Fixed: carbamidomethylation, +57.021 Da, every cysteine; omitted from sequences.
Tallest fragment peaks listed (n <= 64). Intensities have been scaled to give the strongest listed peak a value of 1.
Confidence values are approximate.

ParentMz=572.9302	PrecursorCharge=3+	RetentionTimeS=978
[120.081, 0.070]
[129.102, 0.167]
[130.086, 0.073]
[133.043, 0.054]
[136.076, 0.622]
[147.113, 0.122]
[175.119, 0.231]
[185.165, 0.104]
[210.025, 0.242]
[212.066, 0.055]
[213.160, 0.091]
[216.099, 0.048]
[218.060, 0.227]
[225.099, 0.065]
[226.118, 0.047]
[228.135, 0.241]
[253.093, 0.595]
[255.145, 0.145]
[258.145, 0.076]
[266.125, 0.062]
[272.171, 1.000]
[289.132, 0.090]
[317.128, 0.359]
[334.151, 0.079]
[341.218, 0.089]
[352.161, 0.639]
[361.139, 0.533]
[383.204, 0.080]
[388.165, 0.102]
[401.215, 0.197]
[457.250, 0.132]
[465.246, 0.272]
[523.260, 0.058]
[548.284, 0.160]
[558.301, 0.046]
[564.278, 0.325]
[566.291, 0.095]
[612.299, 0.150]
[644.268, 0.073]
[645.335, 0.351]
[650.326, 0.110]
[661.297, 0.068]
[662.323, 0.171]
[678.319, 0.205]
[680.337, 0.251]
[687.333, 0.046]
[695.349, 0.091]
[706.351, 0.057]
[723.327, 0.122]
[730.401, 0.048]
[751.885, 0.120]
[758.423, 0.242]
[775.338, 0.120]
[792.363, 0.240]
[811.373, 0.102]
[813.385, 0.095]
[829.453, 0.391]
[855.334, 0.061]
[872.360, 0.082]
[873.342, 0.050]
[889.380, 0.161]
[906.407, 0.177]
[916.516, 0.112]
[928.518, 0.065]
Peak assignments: 136.076 (imm(Y)); 175.119 (y1); 185.165 (internal-VI-CO); 213.160 (internal-VI); 216.099 (internal-TN); 225.099 (a2); 253.093 (b2); 255.145 (y2-NH3); 272.171 (y2); 334.151 (b3-H2O); 352.161 (b3); 383.204 (y3-H2O); 401.215 (y3); 465.246 (b4); 548.284 (b5-H2O); 564.278 (y4); 566.291 (b5); 661.297 (y5-NH3); 662.323 (b6-H2O); 678.319 (y5); 680.337 (b6); 775.338 (y6-NH3); 792.363 (y6); 811.373 (b7); 889.380 (y7-NH3); 906.407 (y7)
Interpretation: DHVITNMNNNYEPR, 99%
Elemental formula: C71H109N23O25S
Mass error: +0.1 ppm
Intensity explained: 55%
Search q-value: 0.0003
Protein match: Complement C1q subcomponent subunit B (C1QB, P02746)
Species: Homo sapiens
Observed mass: 1715.769 Da
Peptide ends: one end was not made by the enzyme

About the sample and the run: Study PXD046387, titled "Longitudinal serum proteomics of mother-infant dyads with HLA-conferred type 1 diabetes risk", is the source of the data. The sample analysed here came from Homo sapiens. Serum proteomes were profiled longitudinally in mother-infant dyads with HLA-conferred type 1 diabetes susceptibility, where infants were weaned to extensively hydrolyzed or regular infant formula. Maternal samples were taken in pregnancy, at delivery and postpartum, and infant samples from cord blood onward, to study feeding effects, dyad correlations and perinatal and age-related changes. Recorded for this sample: material: cord blood serum; clinical group: HLA-conferred type 1 diabetes risk; time: birth. The digestion used trypsin. Fragmentation was carried out by HCD, with Q Exactive HF as the instrument.